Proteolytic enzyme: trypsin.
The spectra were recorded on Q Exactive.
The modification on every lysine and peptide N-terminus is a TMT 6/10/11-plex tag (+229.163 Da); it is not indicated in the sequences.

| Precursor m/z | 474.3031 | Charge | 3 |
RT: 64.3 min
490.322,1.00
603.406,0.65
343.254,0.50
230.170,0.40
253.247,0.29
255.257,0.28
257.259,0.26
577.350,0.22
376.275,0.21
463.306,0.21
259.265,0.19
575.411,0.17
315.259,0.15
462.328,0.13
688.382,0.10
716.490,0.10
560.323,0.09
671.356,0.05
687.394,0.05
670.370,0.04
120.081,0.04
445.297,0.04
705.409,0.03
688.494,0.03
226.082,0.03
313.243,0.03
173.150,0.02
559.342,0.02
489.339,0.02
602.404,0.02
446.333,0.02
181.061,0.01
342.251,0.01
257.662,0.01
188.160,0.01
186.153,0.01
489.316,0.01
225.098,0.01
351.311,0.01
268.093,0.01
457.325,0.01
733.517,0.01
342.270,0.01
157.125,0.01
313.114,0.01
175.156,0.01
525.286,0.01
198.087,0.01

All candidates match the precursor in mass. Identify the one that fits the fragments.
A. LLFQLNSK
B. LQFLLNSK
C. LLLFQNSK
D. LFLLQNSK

D.

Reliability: 99%
Fragment ions: imm. F 120.081, intact tag 230.170, a1 315.259, b1 343.254, y1 376.275, y2-H2O 445.297, a2 462.328, y2 463.306, b2 490.322, y3-H2O 559.342, y3-NH3 560.323, a3 575.411, y3 577.350, b3 603.406, y4-H2O 687.394, y4-NH3 688.382, a4 688.494, y4 705.409, b4 716.490